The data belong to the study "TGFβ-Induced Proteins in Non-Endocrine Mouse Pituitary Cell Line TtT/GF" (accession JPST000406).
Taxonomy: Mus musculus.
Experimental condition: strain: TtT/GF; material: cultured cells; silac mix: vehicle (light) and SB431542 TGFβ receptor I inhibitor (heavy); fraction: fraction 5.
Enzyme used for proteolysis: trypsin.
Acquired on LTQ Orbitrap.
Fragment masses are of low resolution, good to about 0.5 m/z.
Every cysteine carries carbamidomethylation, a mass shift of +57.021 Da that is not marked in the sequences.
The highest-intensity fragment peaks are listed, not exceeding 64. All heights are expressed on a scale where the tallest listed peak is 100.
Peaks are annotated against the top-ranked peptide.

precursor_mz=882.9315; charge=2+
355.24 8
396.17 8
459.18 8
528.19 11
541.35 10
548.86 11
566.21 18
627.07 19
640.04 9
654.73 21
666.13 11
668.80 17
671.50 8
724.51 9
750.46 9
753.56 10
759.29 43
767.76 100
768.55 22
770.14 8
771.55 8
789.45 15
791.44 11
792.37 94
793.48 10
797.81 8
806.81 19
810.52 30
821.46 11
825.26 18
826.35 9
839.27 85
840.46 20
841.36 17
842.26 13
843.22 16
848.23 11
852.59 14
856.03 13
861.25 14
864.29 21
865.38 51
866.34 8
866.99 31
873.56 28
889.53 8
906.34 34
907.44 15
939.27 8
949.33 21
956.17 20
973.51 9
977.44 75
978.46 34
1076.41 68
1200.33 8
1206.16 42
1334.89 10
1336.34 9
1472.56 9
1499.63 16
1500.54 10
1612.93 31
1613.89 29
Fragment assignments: y4 at 566.21, b12(2+) at 668.80, y12(2+) at 724.51, b13(2+) at 750.46, y13(2+) at 767.76, b7-18 at 770.14, y6 at 792.37, y6 iso1 at 793.48, b14(2+) at 806.81, y7 at 906.34, y7 iso1 at 907.44, y8 at 977.44, y8 iso1 at 978.46, y9 at 1076.41, b12 at 1336.34, b13 at 1499.63, b13 iso1 at 1500.54
Putative IDs:
* TESNQEVANPEHYIK[Label:13C(6)] (confidence 0.99)
Modifications: a heavy SILAC label on K15 | Molecular formula: C69[13C]6H115N21O28 | Bond coverage: 10 of 14 | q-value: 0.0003 | Species: Mus musculus | Measured neutral mass: 1763.848 Da | Order not fixed by the main ion series: T1-E2, N4-E6, P10-E11